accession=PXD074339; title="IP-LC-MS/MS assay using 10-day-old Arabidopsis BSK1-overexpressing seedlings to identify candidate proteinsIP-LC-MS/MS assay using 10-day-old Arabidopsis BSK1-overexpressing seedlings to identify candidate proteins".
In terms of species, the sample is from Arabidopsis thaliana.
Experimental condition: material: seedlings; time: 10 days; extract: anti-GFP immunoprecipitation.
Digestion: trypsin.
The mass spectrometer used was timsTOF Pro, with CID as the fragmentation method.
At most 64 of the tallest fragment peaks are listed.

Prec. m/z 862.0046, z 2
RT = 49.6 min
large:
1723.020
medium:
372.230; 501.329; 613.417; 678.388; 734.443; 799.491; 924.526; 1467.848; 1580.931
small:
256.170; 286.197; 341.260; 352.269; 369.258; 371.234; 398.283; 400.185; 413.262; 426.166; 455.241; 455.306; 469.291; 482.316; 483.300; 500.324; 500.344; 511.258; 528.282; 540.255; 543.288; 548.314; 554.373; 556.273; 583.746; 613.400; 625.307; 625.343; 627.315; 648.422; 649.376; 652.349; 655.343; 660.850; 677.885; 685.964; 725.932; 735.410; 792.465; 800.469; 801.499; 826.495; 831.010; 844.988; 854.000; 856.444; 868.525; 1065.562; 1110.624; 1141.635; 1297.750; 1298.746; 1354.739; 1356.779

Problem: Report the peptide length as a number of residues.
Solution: It contains 17 residues.

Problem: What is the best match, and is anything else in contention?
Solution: AAILGGVDNIWIKPGAK, probability 99%

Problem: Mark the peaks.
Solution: 256.170 -> b3; 341.260 -> a4; 369.258 -> b4; 372.230 -> y4; 413.262 -> int. IWI; 455.306 -> a6; 483.300 -> b6; 500.324 -> y5; 613.400 -> y6; 649.376 -> y12²⁺; 677.885 -> y13²⁺; 799.491 -> y7; 826.495 -> y16²⁺; 924.526 -> b10; 1110.624 -> b11; 1141.635 -> y10; 1297.750 -> y12; 1354.739 -> y13; 1467.848 -> y14; 1580.931 -> y15; 1723.020 -> parent

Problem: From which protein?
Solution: rRNA 2'-O-methyltransferase fibrillarin 1 (FIB1, Q9FEF8), residues 130 to 146; it is shared, with other genes numbering 4.